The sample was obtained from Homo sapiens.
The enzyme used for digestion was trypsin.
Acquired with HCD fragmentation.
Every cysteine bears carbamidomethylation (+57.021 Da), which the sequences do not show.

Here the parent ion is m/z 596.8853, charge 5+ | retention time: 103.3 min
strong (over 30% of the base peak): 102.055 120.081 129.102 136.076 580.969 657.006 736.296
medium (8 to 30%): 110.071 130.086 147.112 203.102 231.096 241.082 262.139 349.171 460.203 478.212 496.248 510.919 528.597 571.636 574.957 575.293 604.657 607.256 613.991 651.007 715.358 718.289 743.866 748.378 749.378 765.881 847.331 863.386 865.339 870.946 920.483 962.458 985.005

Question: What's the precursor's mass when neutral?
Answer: Subtract 1.00728 from the m/z and multiply the result by 5: 2979.390 Da.

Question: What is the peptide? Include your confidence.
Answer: {"VFYREGAQANRHTPLVEFEEEESDK": "very strong, 99%"}

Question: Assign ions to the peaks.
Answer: 147.112: y1; 262.139: y2; 349.171: y3; 478.212: y4; 607.256: y5; 736.296: y6; 865.339: y7; 715.358: b12 2+; 765.881: b13 2+; 510.919: b13 3+; 870.946: b15 2+; 580.969: b15 3+; 920.483: b16 2+; 613.991: b16 3+; 985.005: b17 2+; 657.006: b17 3+; 129.102: y1-H2O; 130.086: y1-NH3; 460.203: y4-H2O; 231.096: y4-NH3 2+; 718.289: y6-H2O; 847.331: y7-H2O; 102.055: Imm-E; 110.071: Imm-H; 120.081: Imm-F; 136.076: Imm-Y

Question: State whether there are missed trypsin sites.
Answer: It contains 2, located after R4 and R11.